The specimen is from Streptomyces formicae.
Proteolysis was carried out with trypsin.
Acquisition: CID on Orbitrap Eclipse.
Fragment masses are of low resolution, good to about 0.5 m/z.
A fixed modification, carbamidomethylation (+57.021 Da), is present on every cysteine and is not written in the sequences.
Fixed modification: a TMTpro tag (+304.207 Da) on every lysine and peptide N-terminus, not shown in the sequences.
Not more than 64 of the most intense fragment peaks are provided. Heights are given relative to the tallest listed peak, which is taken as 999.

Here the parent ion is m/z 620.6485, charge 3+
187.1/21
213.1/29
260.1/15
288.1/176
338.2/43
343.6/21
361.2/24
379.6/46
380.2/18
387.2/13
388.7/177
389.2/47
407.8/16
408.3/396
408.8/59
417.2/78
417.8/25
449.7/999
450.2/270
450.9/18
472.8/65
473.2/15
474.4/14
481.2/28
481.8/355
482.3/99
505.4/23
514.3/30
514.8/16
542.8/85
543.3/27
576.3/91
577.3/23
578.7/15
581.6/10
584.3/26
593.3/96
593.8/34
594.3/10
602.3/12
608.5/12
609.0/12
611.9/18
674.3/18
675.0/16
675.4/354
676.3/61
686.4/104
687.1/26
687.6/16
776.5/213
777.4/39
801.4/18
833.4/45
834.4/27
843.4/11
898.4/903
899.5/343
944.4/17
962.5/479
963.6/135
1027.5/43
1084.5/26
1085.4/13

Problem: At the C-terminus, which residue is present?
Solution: Arginine, symbol R.

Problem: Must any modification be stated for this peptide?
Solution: No modifications to list.

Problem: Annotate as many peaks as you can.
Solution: y(6)++ (343.6), y(3)+ (361.2), b(5)++ (388.7), y(8)++ (449.7), b(7)-H2O++ (472.8), b(7)++ (481.8), b(2)+ (505.4), y(9)++ (514.3), y(10)++ (542.8), b(3)+ (576.3), b(3)+ M+1 (577.3), y(11)-H2O++ (584.3), y(11)++ (593.3), b(4)+ (675.4), b(4)+ M+1 (676.3), y(6)+ (686.4), b(5)+ (776.5), b(5)+ M+1 (777.4), b(6)+ (833.4), y(8)+ (898.4), y(8)+ M+1 (899.5), b(7)+ (962.5), b(7)+ M+1 (963.6), y(9)+ (1027.5), y(10)+ (1084.5), y(10)+ M+1 (1085.4)

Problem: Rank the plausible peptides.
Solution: EAAVTGEPDPDLGER (confidence 99%)